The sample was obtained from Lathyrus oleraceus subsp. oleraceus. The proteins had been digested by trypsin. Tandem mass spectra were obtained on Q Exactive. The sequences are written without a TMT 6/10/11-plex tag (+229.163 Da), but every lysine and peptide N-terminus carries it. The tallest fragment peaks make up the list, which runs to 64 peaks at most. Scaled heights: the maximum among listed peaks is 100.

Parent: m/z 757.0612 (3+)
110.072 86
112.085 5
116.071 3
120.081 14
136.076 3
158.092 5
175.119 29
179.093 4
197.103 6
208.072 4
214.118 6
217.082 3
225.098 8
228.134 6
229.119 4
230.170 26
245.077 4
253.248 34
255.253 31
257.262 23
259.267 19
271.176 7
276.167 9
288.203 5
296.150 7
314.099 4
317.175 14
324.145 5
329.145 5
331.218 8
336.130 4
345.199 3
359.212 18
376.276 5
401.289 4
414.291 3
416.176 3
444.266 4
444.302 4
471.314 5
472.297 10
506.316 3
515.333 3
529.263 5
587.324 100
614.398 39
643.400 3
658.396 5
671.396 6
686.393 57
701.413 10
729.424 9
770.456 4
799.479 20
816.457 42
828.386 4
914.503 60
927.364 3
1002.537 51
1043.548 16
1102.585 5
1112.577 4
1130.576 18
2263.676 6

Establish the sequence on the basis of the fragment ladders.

The 3+ precursor ion, m/z 757.0612, has neutral mass 2268.162 Da.

y ladder, starting at 19.018 for water plus a proton, read from the C-terminus:
y1 175.119: +156.101 = R
y2 288.203: +113.084 = L/I
y3 401.289: +113.086 = L/I
y4 515.333: +114.044 = N
y5 614.398: +99.065 = V
y6 729.424: +115.026 = D
y7 816.457: +87.033 = S
y8 1002.537: +186.080 = W
From the last y ion to the whole peptide (MH+): 1266.63 = a gap (residues unknown)

b series read N-terminus first; origin at a proton (1.007):
b1 359.212: +358.205 = E with the terminal +229.16
b2 472.297: +113.085 = L/I
b3 587.324: +115.027 = D
b4 686.393: +99.069 = V
b5 799.479: +113.086 = L/I
b6 914.503: +115.024 = D
b7 1043.548: +129.045 = E
b8 1130.576: +87.028 = S

From b 1130.576, y 1002.537 and the neutral mass: 137.06 = H

We match the spectrum to ELDVLDESHWSDVNLLR, calculated mass 2268.159 Da. The ladders do not distinguish L from I.

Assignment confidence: firm
Peak identities: 110.072 [Imm-H], 158.092 [y(1)-NH3], 175.119 [y(1)], 197.103 [int SH-CO], 214.118 [int VN], 217.082 [int ES], 225.098 [int SH], 228.134 [int NL], 229.119 [int LD], 230.170 [tag ion], 245.077 [int DE], 271.176 [y(2)-NH3], 288.203 [y(2)], 296.150 [int HW-CO], 324.145 [int HW], 329.145 [int DVN], 331.218 [a(1)], 359.212 [b(1)], 401.289 [y(3)], 416.176 [int SDVN], 444.302 [a(2)], 472.297 [b(2)], 515.333 [y(4)], 587.324 [b(3)], 614.398 [y(5)], 658.396 [a(4)], 686.393 [b(4)], 729.424 [y(6)], 799.479 [b(5)], 816.457 [y(7)], 828.386 [b(12)^2], 914.503 [b(6)], 1002.537 [y(8)], 1043.548 [b(7)], 1102.585 [a(8)], 1112.577 [b(8)-H2O], 1130.576 [b(8)]